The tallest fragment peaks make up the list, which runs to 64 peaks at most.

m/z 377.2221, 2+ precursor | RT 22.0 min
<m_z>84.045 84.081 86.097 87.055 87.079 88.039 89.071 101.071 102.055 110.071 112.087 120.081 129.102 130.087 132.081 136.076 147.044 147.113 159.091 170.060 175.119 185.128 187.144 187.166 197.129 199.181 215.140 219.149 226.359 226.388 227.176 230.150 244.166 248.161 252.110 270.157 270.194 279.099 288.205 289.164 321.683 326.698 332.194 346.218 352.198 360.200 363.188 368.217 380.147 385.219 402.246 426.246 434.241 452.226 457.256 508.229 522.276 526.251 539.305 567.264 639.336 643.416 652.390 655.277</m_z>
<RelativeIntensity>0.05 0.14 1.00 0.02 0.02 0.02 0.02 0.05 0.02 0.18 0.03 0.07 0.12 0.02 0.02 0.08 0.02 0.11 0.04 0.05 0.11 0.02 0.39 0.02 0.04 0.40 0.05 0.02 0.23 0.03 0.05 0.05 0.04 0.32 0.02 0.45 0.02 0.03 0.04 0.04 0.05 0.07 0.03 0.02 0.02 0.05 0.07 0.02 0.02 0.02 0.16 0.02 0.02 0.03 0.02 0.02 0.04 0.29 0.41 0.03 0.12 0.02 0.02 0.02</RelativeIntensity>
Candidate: TIHIGGR (fairly high)
Calculated mass: 752.4293 Da | Intensity explained: 51% | Cleavages seen: 5 of 6 | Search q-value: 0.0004 | Species: Homo sapiens
Peaks accounted for: 175.119 [y1], 289.164 [y3], 402.246 [y4], 539.305 [y5], 270.157 [y5(2+)], 652.390 [y6], 326.698 [y6(2+)], 215.140 [b2], 352.198 [b3], 385.219 [y4-NH3], 522.276 [y5-NH3], 197.129 [b2-H2O], 187.144 [a2], 368.217 [precursor-H2O(2+)], 86.097 [Imm-L/I], 110.071 [Imm-H], 112.087 [Imm-R-NH3]

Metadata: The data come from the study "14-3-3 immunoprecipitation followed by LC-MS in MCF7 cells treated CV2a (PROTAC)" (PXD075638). Sample: Homo sapiens. Digestion: trypsin. Tandem mass spectra were obtained on Orbitrap Exploris 480 by means of HCD fragmentation.